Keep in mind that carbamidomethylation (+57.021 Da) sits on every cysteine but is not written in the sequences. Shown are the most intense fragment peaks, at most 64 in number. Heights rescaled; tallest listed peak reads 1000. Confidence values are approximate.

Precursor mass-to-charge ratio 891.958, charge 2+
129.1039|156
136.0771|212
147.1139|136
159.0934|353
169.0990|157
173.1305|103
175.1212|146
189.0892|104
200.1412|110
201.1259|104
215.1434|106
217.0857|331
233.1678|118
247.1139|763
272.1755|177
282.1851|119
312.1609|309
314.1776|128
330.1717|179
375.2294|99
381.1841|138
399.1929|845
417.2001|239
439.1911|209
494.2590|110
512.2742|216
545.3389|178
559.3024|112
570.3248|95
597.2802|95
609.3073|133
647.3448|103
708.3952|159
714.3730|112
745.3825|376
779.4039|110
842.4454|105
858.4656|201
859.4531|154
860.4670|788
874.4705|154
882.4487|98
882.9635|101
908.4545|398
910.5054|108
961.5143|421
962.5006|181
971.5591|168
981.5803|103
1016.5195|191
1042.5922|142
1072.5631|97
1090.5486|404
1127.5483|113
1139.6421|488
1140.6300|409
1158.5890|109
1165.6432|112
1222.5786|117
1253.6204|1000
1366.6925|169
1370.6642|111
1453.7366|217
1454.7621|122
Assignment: DTLSIYETPSMGLLDK
P(correct): 99%
Calculated mass: 1781.8757 Da
Precursor neutral mass: 1781.901 Da
Termini: one end was not made by the enzyme
Residues the ladder does not order: D1-T2, P9-M11, G12-L13, L14-D15
Peak assignments:
147.1139	y1+
375.2294	y3+
545.3389	y5+
860.4670	y8+
961.5143	y9+
1090.5486	y10+
1253.6204	y11+
1366.6925	y12+
1453.7366	y13+
217.0857	b2+
330.1717	b3+
417.2001	b4+
129.1039	y1-H2O+
745.3825	y7-H2O+
842.4454	y8-H2O+
1072.5631	y10-H2O+
312.1609	b3-H2O+
399.1929	b4-H2O+
512.2742	b5-H2O+
189.0892	a2+
882.9635	prec-H2O++
173.1305	int(LS-CO)
201.1259	int(LS)
215.1434	int(TL)
136.0771	immonium Y

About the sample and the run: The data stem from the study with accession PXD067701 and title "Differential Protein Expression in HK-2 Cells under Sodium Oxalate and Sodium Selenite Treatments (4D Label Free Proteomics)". The specimen is from Homo sapiens. The proteins were cleaved with trypsin. For these measurements the instrument was Q Exactive and fragmentation was done by HCD.